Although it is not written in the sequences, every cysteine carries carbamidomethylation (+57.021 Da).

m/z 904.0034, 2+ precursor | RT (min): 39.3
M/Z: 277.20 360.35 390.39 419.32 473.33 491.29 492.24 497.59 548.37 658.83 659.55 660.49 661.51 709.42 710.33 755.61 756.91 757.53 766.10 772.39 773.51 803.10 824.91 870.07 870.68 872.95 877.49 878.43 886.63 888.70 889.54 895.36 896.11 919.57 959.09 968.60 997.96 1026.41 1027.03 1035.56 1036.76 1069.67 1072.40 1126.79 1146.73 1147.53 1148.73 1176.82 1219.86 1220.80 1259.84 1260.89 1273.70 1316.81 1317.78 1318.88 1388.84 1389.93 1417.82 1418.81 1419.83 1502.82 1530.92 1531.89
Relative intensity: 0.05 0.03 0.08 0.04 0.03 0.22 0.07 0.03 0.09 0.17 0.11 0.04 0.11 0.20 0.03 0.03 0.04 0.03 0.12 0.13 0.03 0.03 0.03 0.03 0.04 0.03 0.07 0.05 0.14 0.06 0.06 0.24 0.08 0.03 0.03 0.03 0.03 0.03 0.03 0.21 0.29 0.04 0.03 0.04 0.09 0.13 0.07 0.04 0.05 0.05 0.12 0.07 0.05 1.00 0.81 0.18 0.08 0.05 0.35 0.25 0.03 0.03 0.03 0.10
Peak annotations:
y4	419.32
y5	548.37
y6	661.51
y8	888.70
y9	1035.56
y11	1219.86
y12	1316.81
y12^2+	658.83
y13	1417.82
y13^2+	709.42
y14	1530.92
y14^2+	766.10
b2	277.20
b3	390.39
b4	491.29
b6	659.55
b7	772.39
b8	919.57
b10	1146.73
b11	1259.84
b12	1388.84
b13	1502.82
y7-NH3	757.53
y8-H2O	870.68
b4-H2O	473.33
prec-H2O^2+	895.36
b4 13C	492.24
b6 13C	660.49
b7 13C	773.51
y11 13C	1220.80
b11 13C	1260.89
y12 13C	1317.78
b12 13C	1389.93
y13 13C	1418.81
Best hit: YIITPAIFNILENTGK (99%)
PTMs: none | Matched intensity: 74% | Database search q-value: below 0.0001 | Protein match: UTP--glucose-1-phosphate uridylyltransferase (B2M23_05960, A0AAC9W2P6) | Order taken from the database: Y1-I2, N9-I10, T14-K16

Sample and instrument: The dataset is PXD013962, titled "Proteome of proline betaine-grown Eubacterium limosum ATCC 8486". Organism of origin: Eubacterium limosum. Experimental condition: strain: ATCC 8486; material: cells; medium: defined medium with 50 mM proline betaine; treatment: growth substrate proline betaine. The protease here was trypsin. The instrument was Orbitrap Fusion. Fragments were measured at unit resolution, so match them within 0.5 m/z.